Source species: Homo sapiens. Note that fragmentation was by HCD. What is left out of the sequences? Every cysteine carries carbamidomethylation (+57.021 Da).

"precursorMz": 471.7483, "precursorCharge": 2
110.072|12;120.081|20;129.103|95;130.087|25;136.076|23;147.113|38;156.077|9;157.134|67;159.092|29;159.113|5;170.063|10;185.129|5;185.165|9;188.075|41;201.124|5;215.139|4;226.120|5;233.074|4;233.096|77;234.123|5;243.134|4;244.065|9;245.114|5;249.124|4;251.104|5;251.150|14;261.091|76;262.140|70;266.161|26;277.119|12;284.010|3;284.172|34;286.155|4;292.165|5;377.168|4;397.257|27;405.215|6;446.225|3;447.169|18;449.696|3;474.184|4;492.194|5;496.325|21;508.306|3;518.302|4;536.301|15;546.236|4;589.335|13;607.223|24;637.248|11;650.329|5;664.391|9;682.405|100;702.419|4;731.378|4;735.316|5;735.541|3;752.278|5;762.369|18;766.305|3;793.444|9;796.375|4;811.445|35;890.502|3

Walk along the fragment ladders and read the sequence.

The 2+ precursor at m/z 471.7483 corresponds to a neutral mass of 941.482 Da.

We read the y series from the C-terminus, starting from water plus a proton (19.018):
y1 147.113: +128.095 = K
y2 284.172: +137.059 = H
y3 397.257: +113.085 = L/I
y4 496.325: +99.068 = V
y5 682.405: +186.080 = W
y6 811.445: +129.040 = E
Delta mass, final y ion to intact peptide (MH+): 131.04 = M

b ladder as read from the N-terminus, with a proton (1.007) as the base:
b2 261.091: +260.084 = a mass that would fit E + M
b3 447.169: +186.078 = W
b4 546.236: +99.067 = V
b6 796.375: +250.139 = a mass that would fit H + L/I
Spacing between the final b ion and MH+ minus water: 128.10 = K

The peptide matched here is MEWVIHK; its mass is calculated as 941.479 Da. The mass differences alone cannot distinguish L from I.

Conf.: near certain, 99%
Fragment ions: 682.405 [y5] | 129.103 [y1-H2O] | 233.096 [a2] | 261.091 [b2] | 147.113 [y1] | 811.445 [y6] | 284.172 [y2] | 159.092 [immonium W] | 397.257 [y3] | 266.161 [y2-H2O] | 130.087 [y1-NH3] | 496.325 [y4] | 447.169 [b3] | 536.301 [int. WVIH] | 251.150 [int. IH] | 110.072 [immonium H] | 793.444 [y6-H2O] | 286.155 [int. WV] | 546.236 [b4] | 796.375 [b6]